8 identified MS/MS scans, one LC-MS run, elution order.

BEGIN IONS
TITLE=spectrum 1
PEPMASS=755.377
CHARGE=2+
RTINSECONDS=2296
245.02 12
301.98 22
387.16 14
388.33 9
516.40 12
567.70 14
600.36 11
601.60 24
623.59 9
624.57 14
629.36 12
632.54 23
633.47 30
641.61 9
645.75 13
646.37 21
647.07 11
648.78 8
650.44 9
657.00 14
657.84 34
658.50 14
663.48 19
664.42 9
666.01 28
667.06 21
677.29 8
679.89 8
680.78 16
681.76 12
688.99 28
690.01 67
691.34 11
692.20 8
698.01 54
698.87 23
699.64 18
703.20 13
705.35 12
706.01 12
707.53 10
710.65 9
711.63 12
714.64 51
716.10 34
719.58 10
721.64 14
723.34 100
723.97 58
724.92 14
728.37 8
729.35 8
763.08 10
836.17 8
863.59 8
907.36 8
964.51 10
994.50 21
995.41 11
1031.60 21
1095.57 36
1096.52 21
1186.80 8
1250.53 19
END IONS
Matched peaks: 516.40 -> y4, 663.48 -> y5, 907.36 -> y7, 994.50 -> y8, 1095.57 -> y9, 633.47 -> y11²⁺, 698.01 -> y12²⁺, 245.02 -> b2, 301.98 -> b3, 1250.53 -> b11, 690.01 -> b12²⁺, 646.37 -> y5-NH3, 387.16 -> a4, 664.42 -> y5 isotope, 995.41 -> y8 isotope, 1096.52 -> y9 isotope
Peptide: DEGITSEDM[Oxidation]KKKI
Match confidence: firm
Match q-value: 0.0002
Neutral mass: 1508.739 Da

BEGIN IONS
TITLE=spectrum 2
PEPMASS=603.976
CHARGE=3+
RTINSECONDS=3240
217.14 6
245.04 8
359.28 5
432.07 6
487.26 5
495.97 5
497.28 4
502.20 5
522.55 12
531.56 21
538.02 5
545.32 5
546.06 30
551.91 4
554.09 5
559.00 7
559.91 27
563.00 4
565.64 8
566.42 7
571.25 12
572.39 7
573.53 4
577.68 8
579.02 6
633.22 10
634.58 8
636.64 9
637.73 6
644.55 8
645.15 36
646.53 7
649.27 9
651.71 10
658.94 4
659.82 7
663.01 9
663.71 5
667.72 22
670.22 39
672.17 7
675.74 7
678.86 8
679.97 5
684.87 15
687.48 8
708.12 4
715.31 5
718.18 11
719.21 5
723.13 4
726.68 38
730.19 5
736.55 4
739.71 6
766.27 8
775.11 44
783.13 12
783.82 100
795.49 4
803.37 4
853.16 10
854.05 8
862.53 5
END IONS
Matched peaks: 862.53 -> y7, 432.07 -> y7²⁺, 495.97 -> y8²⁺, 531.56 -> y9²⁺, 645.15 -> y11²⁺, 726.68 -> y12²⁺, 783.82 -> y13²⁺, 359.28 -> b3, 522.55 -> y9-H2O²⁺ or b4
Peptide: DENYNLAKTQMLKNK
Match confidence: firm
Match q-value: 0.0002
Neutral mass: 1808.906 Da

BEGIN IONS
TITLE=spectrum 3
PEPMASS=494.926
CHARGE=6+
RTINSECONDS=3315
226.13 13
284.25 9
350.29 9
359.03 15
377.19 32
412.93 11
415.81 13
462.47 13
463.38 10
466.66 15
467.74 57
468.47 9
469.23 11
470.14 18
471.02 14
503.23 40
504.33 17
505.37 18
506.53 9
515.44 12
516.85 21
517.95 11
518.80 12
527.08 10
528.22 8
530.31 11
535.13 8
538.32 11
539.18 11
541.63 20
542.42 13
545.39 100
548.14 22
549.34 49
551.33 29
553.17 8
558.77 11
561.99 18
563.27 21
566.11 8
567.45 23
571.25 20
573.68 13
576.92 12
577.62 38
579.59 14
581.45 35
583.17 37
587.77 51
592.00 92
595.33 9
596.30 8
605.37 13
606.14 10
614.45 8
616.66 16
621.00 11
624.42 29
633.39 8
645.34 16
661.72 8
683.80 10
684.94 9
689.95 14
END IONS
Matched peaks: 377.19 -> y3, 505.37 -> y4, 503.23 -> b5, 587.77 -> b11²⁺, 504.33 -> b5 isotope
Peptide: DKGSDVGLKNC[Carbamidomethyl]IRAKISYENPNKAMR
Match confidence: good
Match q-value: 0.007
Neutral mass: 2963.512 Da

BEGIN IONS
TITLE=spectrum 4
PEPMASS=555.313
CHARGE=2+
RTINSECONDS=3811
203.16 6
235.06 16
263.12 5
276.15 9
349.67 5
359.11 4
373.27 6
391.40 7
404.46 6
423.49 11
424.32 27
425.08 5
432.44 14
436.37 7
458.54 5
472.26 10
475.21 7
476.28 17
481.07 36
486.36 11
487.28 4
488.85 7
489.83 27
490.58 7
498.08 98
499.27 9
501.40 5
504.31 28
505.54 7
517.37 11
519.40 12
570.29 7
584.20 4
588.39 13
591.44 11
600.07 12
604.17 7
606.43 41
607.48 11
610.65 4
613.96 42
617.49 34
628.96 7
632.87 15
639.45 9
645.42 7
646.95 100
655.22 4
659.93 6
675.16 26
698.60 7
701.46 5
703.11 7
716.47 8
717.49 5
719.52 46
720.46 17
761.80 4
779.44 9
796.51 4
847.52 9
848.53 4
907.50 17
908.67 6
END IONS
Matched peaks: 203.16 -> y2, 432.44 -> y4, 519.40 -> y5, 606.43 -> y6, 719.52 -> y7, 847.52 -> y8, 424.32 -> y8²⁺, 498.08 -> y9²⁺, 263.12 -> b2, 391.40 -> b3, 504.31 -> b4, 591.44 -> b5, 779.44 -> b7, 907.50 -> b8, 501.40 -> y5-H2O, 588.39 -> y6-H2O, 701.46 -> y7-H2O, 373.27 -> b3-H2O, 486.36 -> b4-H2O, 235.06 -> a2, 476.28 -> a4, 607.48 -> y6 isotope, 720.46 -> y7 isotope, 848.53 -> y8 isotope, 908.67 -> b8 isotope
Peptide: DFKLSSTKAL
Match confidence: firm
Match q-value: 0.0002
Neutral mass: 1108.611 Da

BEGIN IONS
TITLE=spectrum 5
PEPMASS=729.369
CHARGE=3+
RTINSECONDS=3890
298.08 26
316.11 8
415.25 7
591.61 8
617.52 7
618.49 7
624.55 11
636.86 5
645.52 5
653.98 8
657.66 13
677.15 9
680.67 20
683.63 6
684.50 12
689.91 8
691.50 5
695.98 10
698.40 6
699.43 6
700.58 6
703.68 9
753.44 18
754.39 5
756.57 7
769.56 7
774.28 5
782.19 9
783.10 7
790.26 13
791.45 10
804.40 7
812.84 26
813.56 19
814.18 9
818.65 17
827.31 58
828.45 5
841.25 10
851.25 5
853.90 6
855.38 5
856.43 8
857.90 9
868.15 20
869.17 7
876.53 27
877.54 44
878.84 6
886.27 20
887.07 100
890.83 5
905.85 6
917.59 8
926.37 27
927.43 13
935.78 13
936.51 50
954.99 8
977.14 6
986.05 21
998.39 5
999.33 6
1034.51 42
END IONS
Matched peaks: 769.56 -> y13²⁺, 812.84 -> y14²⁺, 886.27 -> y15²⁺, 935.78 -> y16²⁺, 624.55 -> y16³⁺, 657.66 -> y17³⁺, 316.11 -> b3, 415.25 -> b4, 876.53 -> b8, 1034.51 -> b18²⁺, 298.08 -> b3-H2O, 877.54 -> y15-H2O²⁺ or y8-NH3
Peptide: DTVVFSLNKKC[Carbamidomethyl]EFNKNAAT
Match confidence: firm
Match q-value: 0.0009
Neutral mass: 2185.085 Da

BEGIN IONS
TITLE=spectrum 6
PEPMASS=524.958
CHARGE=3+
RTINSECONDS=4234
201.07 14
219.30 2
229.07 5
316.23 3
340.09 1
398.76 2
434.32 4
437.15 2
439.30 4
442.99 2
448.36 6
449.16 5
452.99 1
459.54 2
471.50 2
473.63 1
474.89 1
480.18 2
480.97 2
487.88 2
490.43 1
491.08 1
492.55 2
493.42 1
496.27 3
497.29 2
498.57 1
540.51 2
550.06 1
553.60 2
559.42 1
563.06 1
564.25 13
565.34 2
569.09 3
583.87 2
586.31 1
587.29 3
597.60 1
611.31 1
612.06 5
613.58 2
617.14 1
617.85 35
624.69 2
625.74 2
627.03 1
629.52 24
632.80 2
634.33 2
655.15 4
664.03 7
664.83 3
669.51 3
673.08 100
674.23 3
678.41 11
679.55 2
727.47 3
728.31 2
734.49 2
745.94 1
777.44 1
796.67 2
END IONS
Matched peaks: 437.15 -> y4, 678.41 -> y6, 629.52 -> y11²⁺, 673.08 -> y12²⁺, 229.07 -> b2, 316.23 -> b3, 448.36 -> b8²⁺, 569.09 -> b10²⁺, 727.47 -> b13²⁺, 201.07 -> a2, 679.55 -> y6 isotope
Peptide: DISPNRLVLKTDTT
Match confidence: firm
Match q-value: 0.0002
Neutral mass: 1571.852 Da

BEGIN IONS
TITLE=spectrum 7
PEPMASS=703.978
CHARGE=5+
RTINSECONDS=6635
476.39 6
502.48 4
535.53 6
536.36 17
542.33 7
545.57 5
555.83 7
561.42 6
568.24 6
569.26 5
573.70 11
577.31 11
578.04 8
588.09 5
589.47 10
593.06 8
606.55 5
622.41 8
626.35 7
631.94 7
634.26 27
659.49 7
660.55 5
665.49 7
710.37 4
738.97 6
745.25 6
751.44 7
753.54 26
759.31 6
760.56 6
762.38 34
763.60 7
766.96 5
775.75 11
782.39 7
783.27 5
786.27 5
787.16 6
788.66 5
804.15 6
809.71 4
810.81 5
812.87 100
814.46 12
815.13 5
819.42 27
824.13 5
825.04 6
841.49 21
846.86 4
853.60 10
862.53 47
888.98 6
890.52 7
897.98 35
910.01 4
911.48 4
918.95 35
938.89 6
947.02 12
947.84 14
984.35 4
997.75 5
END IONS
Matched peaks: 911.48 -> y7, 577.31 -> y9²⁺, 762.38 -> y12²⁺, 812.87 -> y13²⁺, 918.95 -> y15²⁺, 622.41 -> b5, 775.75 -> b13²⁺, 947.02 -> b16²⁺
Peptide: DEETFKKLTKNNTMLVTQQLELFARYLNK
Match confidence: good
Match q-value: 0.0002
Neutral mass: 3514.854 Da

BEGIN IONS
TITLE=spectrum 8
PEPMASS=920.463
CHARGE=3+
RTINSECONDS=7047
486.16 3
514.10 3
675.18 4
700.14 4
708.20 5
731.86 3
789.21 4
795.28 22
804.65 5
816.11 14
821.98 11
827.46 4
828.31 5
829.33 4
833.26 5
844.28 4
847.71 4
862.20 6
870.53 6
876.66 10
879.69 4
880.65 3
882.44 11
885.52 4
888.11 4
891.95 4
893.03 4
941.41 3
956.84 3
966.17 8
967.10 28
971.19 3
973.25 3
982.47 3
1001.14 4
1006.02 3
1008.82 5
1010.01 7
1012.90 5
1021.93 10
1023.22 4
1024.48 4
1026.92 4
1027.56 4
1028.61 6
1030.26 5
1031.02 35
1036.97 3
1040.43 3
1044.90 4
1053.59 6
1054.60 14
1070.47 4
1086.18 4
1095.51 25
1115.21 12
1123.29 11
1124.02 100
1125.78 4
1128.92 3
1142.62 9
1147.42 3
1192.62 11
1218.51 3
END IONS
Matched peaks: 708.20 -> y7, 1031.02 -> y18²⁺, 1095.51 -> y19²⁺, 1124.02 -> y20²⁺, 1192.62 -> y21²⁺, 882.44 -> y23³⁺, 514.10 -> b4, 700.14 -> b6, 828.31 -> b7, 941.41 -> b8, 1021.93 -> y18-H2O²⁺ or y18-NH3²⁺, 829.33 -> b7 isotope
Peptide: DFNHGEQLPLFILANWRGFSGGQR
Match confidence: firm
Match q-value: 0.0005
Neutral mass: 2758.367 Da

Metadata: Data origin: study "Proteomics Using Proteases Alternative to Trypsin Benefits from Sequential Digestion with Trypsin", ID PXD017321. This one is from Schizosaccharomyces pombe OY26. Experimental condition: strain: oy26; material: whole cell lysate; extract: in-gel digest with AspN. Protease for the digest: Asp-N. Peptides were fragmented with CID and the spectra were recorded on LTQ Orbitrap Elite. Fragment tolerance: 0.5 m/z.